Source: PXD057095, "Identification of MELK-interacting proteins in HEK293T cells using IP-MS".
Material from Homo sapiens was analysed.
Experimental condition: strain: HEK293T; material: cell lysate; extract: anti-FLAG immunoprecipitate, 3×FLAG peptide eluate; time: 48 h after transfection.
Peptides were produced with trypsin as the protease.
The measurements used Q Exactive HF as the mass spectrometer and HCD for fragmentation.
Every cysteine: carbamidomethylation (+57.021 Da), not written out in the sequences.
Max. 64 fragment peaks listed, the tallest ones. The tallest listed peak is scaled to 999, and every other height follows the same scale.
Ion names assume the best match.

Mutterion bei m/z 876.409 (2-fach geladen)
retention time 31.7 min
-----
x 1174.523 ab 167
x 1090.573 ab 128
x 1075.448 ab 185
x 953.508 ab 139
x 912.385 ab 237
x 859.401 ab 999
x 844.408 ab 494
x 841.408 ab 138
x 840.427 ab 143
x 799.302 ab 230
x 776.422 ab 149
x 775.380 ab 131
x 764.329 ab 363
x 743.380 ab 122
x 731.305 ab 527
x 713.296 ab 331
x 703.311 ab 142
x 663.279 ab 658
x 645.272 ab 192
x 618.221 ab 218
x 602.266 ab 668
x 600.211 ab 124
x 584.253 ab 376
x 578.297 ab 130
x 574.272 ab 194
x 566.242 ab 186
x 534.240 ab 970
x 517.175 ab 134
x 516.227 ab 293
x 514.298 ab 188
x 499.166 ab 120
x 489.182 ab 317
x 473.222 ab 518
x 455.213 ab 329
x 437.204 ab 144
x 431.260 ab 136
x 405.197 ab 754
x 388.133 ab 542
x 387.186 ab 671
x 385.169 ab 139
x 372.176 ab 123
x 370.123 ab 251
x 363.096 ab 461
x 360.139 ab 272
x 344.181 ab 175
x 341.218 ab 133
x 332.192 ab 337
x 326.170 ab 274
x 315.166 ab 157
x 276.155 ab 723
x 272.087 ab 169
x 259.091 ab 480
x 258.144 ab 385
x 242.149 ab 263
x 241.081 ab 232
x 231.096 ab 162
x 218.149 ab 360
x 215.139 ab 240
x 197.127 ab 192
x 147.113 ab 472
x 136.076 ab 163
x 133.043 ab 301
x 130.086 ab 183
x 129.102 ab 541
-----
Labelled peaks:
- 147.11: y1 +K
- 218.15: y2 +A
- 332.19: y3 +N
- 431.26: y4 +V
- 578.30: y5 +M[Oxidation]
- 840.43: y7 +YV
- 953.51: y8 +L
- 1090.57: y9 +H
- 775.38: y13 2+
- 363.10: b3 +SDC
- 799.30: b7
- 912.39: b8 +L
- 1075.45: b9 +Y
- 1174.52: b10 +V
- 129.10: y1-H2O
- 130.09: y1-NH3
- 315.17: y3-NH3
- 514.30: y5-CH4SO
- 743.38: y13-CH4SO 2+
- 844.41: p-CH4SO 2+
- 133.04: immonium C(cam)
- 136.08: immonium Y
Rank 1: SDCLGEHLYVM[Oxidation]VNAK
Match probability: 99%
Not ruled out: none
Modifications: oxidation on M11 | Elemental formula: C74H118N20O25S2 | Monoisotopic mass: 1750.8018 Da | Share of listed intensity explained: 27% | Order not fixed by the main ion series: S1-D2, L4-E6